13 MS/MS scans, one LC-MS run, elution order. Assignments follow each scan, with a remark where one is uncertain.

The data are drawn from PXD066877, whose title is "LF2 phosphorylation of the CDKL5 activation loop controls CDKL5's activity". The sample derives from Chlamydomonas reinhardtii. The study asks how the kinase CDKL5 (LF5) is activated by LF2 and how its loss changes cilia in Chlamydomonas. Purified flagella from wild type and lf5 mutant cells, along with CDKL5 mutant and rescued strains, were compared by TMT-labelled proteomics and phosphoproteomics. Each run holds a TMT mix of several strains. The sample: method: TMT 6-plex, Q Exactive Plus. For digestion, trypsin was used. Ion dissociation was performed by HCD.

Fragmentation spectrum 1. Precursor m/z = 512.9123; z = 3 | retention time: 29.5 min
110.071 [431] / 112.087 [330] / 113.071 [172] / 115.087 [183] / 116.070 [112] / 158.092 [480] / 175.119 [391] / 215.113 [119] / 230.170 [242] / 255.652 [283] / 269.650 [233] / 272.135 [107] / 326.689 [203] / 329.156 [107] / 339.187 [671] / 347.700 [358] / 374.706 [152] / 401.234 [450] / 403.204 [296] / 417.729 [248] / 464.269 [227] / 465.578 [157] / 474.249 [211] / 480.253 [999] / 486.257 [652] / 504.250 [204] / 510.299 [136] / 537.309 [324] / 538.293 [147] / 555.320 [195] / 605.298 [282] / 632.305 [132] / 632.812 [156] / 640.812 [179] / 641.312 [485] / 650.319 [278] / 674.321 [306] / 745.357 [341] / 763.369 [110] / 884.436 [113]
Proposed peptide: [TMT6plex]-GGGHRAS[Phospho]TTGGGGR
Assignment confidence: 98%
Elemental formula: C54[13C]4H99N23[15N]O23P; Theoretical neutral mass: 1535.7157 Da; Taxon: Chlamydomonas reinhardtii; Neutral mass: 1535.715 Da; Order not shown by the fragments: G1-G3, A6-S7
Peak annotations:
m/z 110.071: immonium H
m/z 112.087: immonium R-NH3
m/z 158.092: y1-NH3
m/z 175.119: y1
m/z 215.113: y2-NH3
m/z 230.170: intact tag
m/z 269.650: b4++
m/z 272.135: y3-NH3
m/z 329.156: y4-NH3
m/z 339.187: b5-NH3++
m/z 347.700: b5++
m/z 374.706: b6-NH3++
m/z 401.234: b3
m/z 403.204: y5
m/z 417.729: b7-H3PO4++
m/z 480.253: p-H3PO4+++
m/z 504.250: y6
m/z 510.299: a4
m/z 538.293: b4
m/z 605.298: y7
m/z 674.321: y8-H3PO4
m/z 745.357: y9-H3PO4

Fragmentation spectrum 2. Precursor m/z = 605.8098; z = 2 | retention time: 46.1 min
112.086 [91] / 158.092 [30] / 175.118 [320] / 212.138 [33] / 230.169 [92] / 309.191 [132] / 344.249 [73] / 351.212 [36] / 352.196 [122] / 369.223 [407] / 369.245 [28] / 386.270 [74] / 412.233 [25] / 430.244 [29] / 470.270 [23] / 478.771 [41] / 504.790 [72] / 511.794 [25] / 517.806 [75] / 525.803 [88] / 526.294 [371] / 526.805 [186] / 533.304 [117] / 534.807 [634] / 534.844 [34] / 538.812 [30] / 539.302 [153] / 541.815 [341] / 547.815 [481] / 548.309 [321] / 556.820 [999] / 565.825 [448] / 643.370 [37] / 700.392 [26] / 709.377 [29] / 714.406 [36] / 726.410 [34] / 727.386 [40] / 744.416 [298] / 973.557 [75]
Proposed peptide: [TMT6plex]-RSTS[Phospho]TPPR
Assignment confidence: 45%
Other contenders: [TMT6plex]-RSTST[Phospho]PPR (35%); [TMT6plex]-RS[Phospho]TSTPPR (10%); [TMT6plex]-RST[Phospho]STPPR (5%)
The peaks do not settle the modification site.
Taxon: Chlamydomonas reinhardtii; Neutral mass: 1209.605 Da
Peak annotations for the leading candidate:
m/z 112.086: immonium R-NH3
m/z 158.092: y1-NH3
m/z 175.118: y1
m/z 230.169: intact tag
m/z 351.212: y3-H2O
m/z 352.196: y3-NH3
m/z 369.223: y3
m/z 386.270: b1
m/z 470.270: y4
m/z 539.302: y5-H3PO4
m/z 556.820: p-H3PO4++
m/z 643.370: b4-H3PO4
m/z 727.386: y7-H3PO4
m/z 744.416: b5-H3PO4

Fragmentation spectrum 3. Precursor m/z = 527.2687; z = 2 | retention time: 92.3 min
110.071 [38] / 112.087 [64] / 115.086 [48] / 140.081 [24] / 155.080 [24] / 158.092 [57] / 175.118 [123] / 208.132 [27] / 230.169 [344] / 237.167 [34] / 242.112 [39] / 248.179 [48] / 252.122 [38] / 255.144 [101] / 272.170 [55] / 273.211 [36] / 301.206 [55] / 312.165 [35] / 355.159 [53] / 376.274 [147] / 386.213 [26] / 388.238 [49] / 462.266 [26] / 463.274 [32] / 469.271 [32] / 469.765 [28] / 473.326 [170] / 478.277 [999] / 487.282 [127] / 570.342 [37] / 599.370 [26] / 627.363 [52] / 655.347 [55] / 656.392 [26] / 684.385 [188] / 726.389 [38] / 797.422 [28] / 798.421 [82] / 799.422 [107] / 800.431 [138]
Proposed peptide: [TMT6plex]-ASIS[Phospho]GGPR
Assignment confidence: 98%
Elemental formula: C38[13C]4H74N12[15N]O16P; Theoretical neutral mass: 1052.5219 Da; Taxon: Chlamydomonas reinhardtii; Neutral mass: 1052.523 Da; Order not shown by the fragments: I3-S4
Peak annotations:
m/z 112.087: immonium R-NH3
m/z 155.080: internal GP
m/z 158.092: y1-NH3
m/z 175.118: y1
m/z 230.169: intact tag
m/z 255.144: y2-NH3
m/z 272.170: y2
m/z 273.211: a1
m/z 301.206: b1
m/z 312.165: y3-NH3
m/z 386.213: y4
m/z 388.238: b2
m/z 473.326: a3
m/z 478.277: p-H3PO4++
m/z 570.342: b4-H3PO4
m/z 627.363: b5-H3PO4
m/z 655.347: y7-H3PO4
m/z 684.385: b6-H3PO4

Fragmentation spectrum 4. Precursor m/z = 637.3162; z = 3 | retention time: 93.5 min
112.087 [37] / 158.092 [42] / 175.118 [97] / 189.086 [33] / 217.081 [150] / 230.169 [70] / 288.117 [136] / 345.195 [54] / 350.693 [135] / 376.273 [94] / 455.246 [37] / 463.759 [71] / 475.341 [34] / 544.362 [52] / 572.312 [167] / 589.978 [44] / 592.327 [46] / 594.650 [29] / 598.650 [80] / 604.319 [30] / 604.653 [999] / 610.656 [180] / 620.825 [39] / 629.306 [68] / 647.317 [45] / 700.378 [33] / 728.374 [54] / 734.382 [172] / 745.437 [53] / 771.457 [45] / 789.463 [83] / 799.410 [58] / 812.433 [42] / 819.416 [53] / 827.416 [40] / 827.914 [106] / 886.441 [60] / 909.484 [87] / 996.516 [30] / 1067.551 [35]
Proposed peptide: [TMT6plex]-DGTGS[Phospho]VASPTRPTAAGR
Assignment confidence: 60%
Other contenders: [TMT6plex]-DGT[Phospho]GSVASPTRPTAAGR (30%)
The peaks do not settle the modification site.
Taxon: Chlamydomonas reinhardtii; Neutral mass: 1908.927 Da
Peak annotations for the leading candidate:
m/z 112.087: immonium R-NH3
m/z 158.092: y1-NH3
m/z 175.118: y1
m/z 230.169: intact tag
m/z 345.195: b1
m/z 455.246: y9-NH3++
m/z 463.759: y9++
m/z 572.312: y6
m/z 592.327: y12++
m/z 604.653: p-H3PO4+++
m/z 620.825: b11-H3PO4++
m/z 629.306: b5-H3PO4
m/z 728.374: b6-H3PO4
m/z 734.382: y16-H3PO4++
m/z 799.410: b7-H3PO4
m/z 812.433: y8-NH3
m/z 819.416: b16-H3PO4++
m/z 886.441: b8-H3PO4
m/z 909.484: y9-NH3
m/z 996.516: y10-NH3
m/z 1067.551: y11-NH3

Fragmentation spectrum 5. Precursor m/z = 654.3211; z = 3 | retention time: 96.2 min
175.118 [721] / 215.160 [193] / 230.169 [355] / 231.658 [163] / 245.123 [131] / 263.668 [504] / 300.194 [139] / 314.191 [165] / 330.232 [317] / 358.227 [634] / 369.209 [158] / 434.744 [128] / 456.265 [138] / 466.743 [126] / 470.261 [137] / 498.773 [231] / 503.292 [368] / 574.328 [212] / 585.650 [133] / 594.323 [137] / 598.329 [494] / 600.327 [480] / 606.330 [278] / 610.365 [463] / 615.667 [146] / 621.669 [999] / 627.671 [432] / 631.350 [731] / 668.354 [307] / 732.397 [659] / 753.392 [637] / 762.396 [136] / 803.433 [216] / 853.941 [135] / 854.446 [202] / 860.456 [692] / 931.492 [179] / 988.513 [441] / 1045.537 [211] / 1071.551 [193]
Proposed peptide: [TMT6plex]-RAS[Phospho]TTM[Oxidation]GAGATGAGALSR
Assignment confidence: 95%
Other contenders: [TMT6plex]-RAST[Phospho]TM[Oxidation]GAGATGAGALSR (5%)
The peaks do not settle the modification site.
Elemental formula: C72[13C]4H135N25[15N]O30PS; Theoretical neutral mass: 1959.9400 Da; Taxon: Chlamydomonas reinhardtii; Neutral mass: 1959.941 Da; Order not shown by the fragments: R1-M6, G14-S17
Peak annotations for the leading candidate:
m/z 175.118: y1
m/z 230.169: intact tag
m/z 245.123: y2-NH3
m/z 263.668: b3-H3PO4++
m/z 314.191: b4-H3PO4++
m/z 466.743: b7-H3PO4++
m/z 503.292: y5
m/z 574.328: y6
m/z 631.350: y7
m/z 732.397: y8
m/z 803.433: y9
m/z 860.456: y10
m/z 931.492: y11
m/z 988.513: y12
m/z 1071.551: y13-CH4SO

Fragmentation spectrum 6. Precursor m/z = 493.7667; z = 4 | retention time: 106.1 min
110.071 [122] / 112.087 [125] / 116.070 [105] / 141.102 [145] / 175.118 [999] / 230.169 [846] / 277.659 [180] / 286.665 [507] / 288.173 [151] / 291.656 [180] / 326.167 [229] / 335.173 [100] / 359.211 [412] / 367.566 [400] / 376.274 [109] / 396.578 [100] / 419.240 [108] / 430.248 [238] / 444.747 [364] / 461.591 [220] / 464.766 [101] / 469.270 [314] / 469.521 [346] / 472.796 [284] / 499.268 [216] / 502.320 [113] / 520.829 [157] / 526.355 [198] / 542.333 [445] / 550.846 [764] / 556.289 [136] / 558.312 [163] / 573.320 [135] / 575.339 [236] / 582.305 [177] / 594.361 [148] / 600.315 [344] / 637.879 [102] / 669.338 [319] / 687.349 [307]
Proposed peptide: [TMT6plex]-EAS[Phospho]TSSPAK[TMT6plex]PFRR
Assignment confidence: 75%
Other contenders: [TMT6plex]-EAST[Phospho]SSPAK[TMT6plex]PFRR (20%)
The peaks do not settle the modification site.
Taxon: Chlamydomonas reinhardtii; Neutral mass: 1971.038 Da
Peak annotations for the leading candidate:
m/z 112.087: immonium R-NH3
m/z 175.118: y1
m/z 230.169: intact tag
m/z 288.173: y4++
m/z 359.211: b1
m/z 367.566: y7+++
m/z 396.578: y8+++
m/z 430.248: b2
m/z 469.270: p-H3PO4++++
m/z 469.521: p-H3PO4++++ isotope
m/z 499.268: b3-H3PO4
m/z 502.320: y6++
m/z 526.355: internal PAK[TMT6plex]
m/z 542.333: y7-NH3++
m/z 550.846: y7++
m/z 558.312: y4-NH3
m/z 575.339: y4
m/z 594.361: y8++
m/z 600.315: b4-H3PO4
m/z 637.879: y9++
m/z 687.349: b5-H3PO4

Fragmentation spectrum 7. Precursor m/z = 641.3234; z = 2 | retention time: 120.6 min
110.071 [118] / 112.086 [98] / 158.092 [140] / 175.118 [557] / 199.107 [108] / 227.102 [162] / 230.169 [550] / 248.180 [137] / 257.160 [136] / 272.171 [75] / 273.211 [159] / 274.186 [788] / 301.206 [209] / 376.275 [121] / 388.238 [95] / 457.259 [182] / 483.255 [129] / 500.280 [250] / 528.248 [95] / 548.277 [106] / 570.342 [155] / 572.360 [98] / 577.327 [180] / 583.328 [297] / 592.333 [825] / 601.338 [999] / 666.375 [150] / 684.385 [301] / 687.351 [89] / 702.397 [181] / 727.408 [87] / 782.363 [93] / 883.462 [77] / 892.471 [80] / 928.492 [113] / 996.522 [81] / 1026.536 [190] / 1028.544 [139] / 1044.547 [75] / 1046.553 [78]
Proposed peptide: [TMT6plex]-ASS[Phospho]LNPEVR
Assignment confidence: 98%
Elemental formula: C48[13C]4H90N14[15N]O20P; Theoretical neutral mass: 1280.6329 Da; Taxon: Chlamydomonas reinhardtii; Neutral mass: 1280.632 Da; Order not shown by the fragments: L4-N5, P6-E7
Peak annotations:
m/z 112.086: immonium R-NH3
m/z 158.092: y1-NH3
m/z 175.118: y1
m/z 199.107: internal PE-CO
m/z 227.102: internal PE
m/z 230.169: intact tag
m/z 257.160: y2-NH3
m/z 273.211: a1
m/z 274.186: y2
m/z 301.206: b1
m/z 388.238: b2
m/z 457.259: b3-H3PO4
m/z 483.255: y4-NH3
m/z 500.280: y4
m/z 570.342: b4-H3PO4
m/z 592.333: p-H3PO4++
m/z 684.385: b5-H3PO4
m/z 727.408: y6
m/z 782.363: b5
m/z 883.462: y8-H3PO4

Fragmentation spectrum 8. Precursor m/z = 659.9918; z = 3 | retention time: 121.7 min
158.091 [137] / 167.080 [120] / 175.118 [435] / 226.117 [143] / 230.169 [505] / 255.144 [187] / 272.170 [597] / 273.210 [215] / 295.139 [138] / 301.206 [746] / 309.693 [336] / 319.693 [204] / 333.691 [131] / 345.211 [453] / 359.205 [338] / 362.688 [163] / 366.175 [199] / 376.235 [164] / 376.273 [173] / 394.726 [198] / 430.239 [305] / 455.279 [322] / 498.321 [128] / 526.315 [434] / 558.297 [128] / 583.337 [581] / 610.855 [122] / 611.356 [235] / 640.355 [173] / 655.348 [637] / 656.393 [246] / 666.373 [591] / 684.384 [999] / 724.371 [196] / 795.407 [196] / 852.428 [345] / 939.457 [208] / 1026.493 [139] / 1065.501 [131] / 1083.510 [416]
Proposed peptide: [TMT6plex]-APGAGTIGSSGAS[Phospho]PQASPR
Assignment confidence: 99%
Elemental formula: C76[13C]4H134N24[15N]O31P; Theoretical neutral mass: 1976.9520 Da; Taxon: Chlamydomonas reinhardtii; Neutral mass: 1976.954 Da; Order not shown by the fragments: P2-G3, I7-S13
Peak annotations:
m/z 158.091: y1-NH3
m/z 175.118: y1
m/z 226.117: internal PQ
m/z 230.169: intact tag
m/z 255.144: y2-NH3
m/z 272.170: y2
m/z 273.210: a1
m/z 301.206: b1
m/z 359.205: y3
m/z 362.688: y7-H3PO4++
m/z 430.239: y4
m/z 455.279: b3
m/z 498.321: a4
m/z 526.315: b4
m/z 558.297: y5
m/z 583.337: b5
m/z 655.348: y6
m/z 656.393: a6
m/z 666.373: b6-H2O
m/z 684.384: b6
m/z 724.371: y7-H3PO4
m/z 795.407: y8-H3PO4
m/z 852.428: y9-H3PO4
m/z 939.457: y10-H3PO4
m/z 1026.493: y11-H3PO4
m/z 1083.510: y12-H3PO4

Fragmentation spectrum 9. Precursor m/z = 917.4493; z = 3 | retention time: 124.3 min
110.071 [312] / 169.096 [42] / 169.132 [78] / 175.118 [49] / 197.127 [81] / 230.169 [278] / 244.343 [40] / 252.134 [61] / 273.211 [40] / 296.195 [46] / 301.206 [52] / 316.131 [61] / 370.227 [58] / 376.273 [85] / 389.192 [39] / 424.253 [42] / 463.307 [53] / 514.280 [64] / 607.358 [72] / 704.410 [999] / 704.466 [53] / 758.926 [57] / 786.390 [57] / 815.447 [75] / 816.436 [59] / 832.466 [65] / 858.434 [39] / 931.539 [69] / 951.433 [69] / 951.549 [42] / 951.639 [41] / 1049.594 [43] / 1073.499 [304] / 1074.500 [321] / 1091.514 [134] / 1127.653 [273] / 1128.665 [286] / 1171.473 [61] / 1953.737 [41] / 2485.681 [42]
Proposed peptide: [TMT6plex]-AS[Phospho]GSGSGAATDPAM[Oxidation]HPVVQPGSSK[TMT6plex]
Assignment confidence: 60%
Other contenders: [TMT6plex]-ASGS[Phospho]GSGAATDPAM[Oxidation]HPVVQPGSSK[TMT6plex] (25%); [TMT6plex]-ASGSGS[Phospho]GAATDPAM[Oxidation]HPVVQPGSSK[TMT6plex] (10%)
The peaks do not settle the modification site.
Taxon: Chlamydomonas reinhardtii; Neutral mass: 2749.326 Da
Peak annotations for the leading candidate:
m/z 110.071: immonium H
m/z 169.096: internal PA
m/z 169.132: internal PV-CO
m/z 197.127: internal PV
m/z 230.169: intact tag
m/z 273.211: a1
m/z 296.195: internal PVV
m/z 301.206: b1
m/z 316.131: internal PAM[Oxidation]
m/z 370.227: b2-H3PO4
m/z 376.273: y1
m/z 424.253: internal PVVQ
m/z 463.307: y2
m/z 514.280: b4-H3PO4
m/z 607.358: y4
m/z 704.410: y5
m/z 786.390: b8-H3PO4
m/z 815.447: y6-NH3
m/z 832.466: y6
m/z 931.539: y7
m/z 1073.499: b11-H3PO4
m/z 1074.500: b11-H3PO4 isotope
m/z 1127.653: y9
m/z 1128.665: y9 isotope
m/z 1171.473: b11

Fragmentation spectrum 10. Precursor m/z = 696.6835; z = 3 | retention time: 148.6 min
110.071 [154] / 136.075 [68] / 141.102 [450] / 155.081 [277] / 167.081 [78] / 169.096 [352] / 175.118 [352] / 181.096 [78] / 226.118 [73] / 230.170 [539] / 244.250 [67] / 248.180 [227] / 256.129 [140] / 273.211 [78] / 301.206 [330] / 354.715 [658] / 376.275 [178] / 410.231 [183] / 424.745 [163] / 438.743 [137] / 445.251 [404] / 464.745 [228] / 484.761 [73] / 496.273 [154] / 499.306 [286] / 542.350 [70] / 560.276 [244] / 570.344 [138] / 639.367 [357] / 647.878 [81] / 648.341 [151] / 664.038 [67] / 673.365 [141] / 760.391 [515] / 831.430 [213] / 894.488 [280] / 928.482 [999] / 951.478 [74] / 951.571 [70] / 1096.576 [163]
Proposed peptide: [TMT6plex]-APTAS[Phospho]PTGPAPASLDAAQR
Assignment confidence: 98%
Elemental formula: C83[13C]4H144N24[15N]O32P; Theoretical neutral mass: 2087.0251 Da; Taxon: Chlamydomonas reinhardtii; Neutral mass: 2087.029 Da; Order not shown by the fragments: P2-T3, S5-G8, P9-A10, A16-Q18
Peak annotations:
m/z 141.102: internal PA-CO
m/z 155.081: internal GP
m/z 169.096: internal PA
m/z 175.118: y1
m/z 226.118: internal GPA
m/z 230.170: intact tag
m/z 256.129: internal PTG
m/z 273.211: a1
m/z 301.206: b1
m/z 445.251: y4
m/z 464.745: y9++
m/z 499.306: b3
m/z 542.350: a4
m/z 560.276: y5
m/z 570.344: b4
m/z 639.367: b5-H3PO4
m/z 673.365: y6
m/z 760.391: y7
m/z 831.430: y8
m/z 894.488: b8-H3PO4
m/z 928.482: y9
m/z 1096.576: y11

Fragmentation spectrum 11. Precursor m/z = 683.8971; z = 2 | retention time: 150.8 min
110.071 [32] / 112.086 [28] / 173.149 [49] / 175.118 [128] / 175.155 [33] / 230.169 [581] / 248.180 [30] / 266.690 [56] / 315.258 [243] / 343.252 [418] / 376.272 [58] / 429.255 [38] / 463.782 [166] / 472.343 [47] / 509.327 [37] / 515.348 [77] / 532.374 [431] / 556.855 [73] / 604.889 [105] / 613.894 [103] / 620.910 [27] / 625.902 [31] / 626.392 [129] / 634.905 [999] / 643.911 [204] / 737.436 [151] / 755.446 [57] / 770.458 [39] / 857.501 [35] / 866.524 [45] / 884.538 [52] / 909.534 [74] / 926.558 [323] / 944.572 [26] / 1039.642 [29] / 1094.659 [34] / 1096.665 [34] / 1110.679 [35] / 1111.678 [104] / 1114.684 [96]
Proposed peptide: [TMT6plex]-LPS[Phospho]IDK[TMT6plex]R
Assignment confidence: 98%
Elemental formula: C52[13C]8H106N13[15N]2O18P; Theoretical neutral mass: 1365.7787 Da; Taxon: Chlamydomonas reinhardtii; Neutral mass: 1365.780 Da; Order not shown by the fragments: P2-D5
Peak annotations:
m/z 112.086: immonium R-NH3
m/z 175.118: y1
m/z 230.169: intact tag
m/z 315.258: a1
m/z 343.252: b1
m/z 463.782: y6-H3PO4++
m/z 509.327: b3-H3PO4
m/z 515.348: y2-NH3
m/z 532.374: y2
m/z 634.905: p-H3PO4++
m/z 737.436: b5-H3PO4
m/z 926.558: y6-H3PO4

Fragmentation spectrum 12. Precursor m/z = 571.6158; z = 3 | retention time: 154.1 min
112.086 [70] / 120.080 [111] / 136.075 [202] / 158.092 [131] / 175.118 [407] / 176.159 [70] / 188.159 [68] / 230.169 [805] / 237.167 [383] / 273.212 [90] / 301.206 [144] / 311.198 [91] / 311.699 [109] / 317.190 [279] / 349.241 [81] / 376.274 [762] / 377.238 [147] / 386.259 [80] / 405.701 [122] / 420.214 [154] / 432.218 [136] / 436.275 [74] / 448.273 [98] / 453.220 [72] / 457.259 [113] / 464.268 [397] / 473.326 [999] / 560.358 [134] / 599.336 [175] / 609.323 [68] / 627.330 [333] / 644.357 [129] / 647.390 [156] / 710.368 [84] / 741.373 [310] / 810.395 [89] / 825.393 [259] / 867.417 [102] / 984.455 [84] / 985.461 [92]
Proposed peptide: [TMT6plex]-FSYNS[Phospho]GTSSPK[TMT6plex]
Assignment confidence: 99%
Elemental formula: C67[13C]8H116N15[15N]2O26P; Theoretical neutral mass: 1711.8224 Da; Taxon: Chlamydomonas reinhardtii; Neutral mass: 1711.826 Da; Order not shown by the fragments: S5-T7
Peak annotations:
m/z 120.080: immonium F
m/z 136.075: immonium Y
m/z 230.169: intact tag
m/z 237.167: y2++
m/z 349.241: a1
m/z 376.274: y1
m/z 377.238: b1
m/z 436.275: a2
m/z 464.268: b2
m/z 473.326: y2
m/z 560.358: y3
m/z 599.336: a3
m/z 609.323: b3-H2O
m/z 627.330: b3
m/z 647.390: y4
m/z 741.373: b4
m/z 810.395: b5-H3PO4
m/z 867.417: b6-H3PO4
Apparently also in the isolation window: [TMT6plex]-AFFDDAAR [z=2] - y1 175.118, y3 317.190, y4 432.218, b2 448.273, b4 710.368, b5 825.393

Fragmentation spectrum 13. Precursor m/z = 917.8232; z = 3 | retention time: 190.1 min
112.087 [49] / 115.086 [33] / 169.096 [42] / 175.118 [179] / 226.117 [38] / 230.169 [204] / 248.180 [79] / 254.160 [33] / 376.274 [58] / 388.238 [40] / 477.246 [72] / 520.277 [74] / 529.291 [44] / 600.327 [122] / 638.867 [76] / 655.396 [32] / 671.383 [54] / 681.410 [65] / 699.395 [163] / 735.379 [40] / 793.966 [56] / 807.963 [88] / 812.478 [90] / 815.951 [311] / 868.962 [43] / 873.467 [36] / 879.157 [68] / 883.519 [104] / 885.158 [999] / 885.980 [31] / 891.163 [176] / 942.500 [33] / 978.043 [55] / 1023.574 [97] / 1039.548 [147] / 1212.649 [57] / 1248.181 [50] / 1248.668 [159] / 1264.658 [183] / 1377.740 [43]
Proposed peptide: [TMT6plex]-GGGGAAVLAAS[Phospho]PRLPGAPPSSPGGALTR
Assignment confidence: 90%
Elemental formula: C113[13C]4H197N35[15N]O38P; Theoretical neutral mass: 2750.4432 Da; Taxon: Chlamydomonas reinhardtii; Neutral mass: 2750.448 Da; Order not shown by the fragments: G1-A5, A10-S11, P12-R13, P15-A17, P19-S21, P22-T27
Peak annotations:
m/z 112.087: immonium R-NH3
m/z 169.096: internal AP
m/z 175.118: y1
m/z 226.117: internal PGA
m/z 230.169: intact tag
m/z 254.160: internal PR
m/z 520.277: y11++
m/z 529.291: b5
m/z 600.327: b6
m/z 638.867: b13-H3PO4++
m/z 671.383: y7
m/z 699.395: b7
m/z 807.963: b17-H3PO4++
m/z 812.478: b8
m/z 815.951: y17++
m/z 883.519: b9
m/z 885.158: p-H3PO4+++
m/z 885.980: y19-H3PO4++
m/z 942.500: y10
m/z 978.043: y21-H3PO4++
m/z 1023.574: b11-H3PO4
m/z 1039.548: y11
m/z 1264.658: y14
m/z 1377.740: y15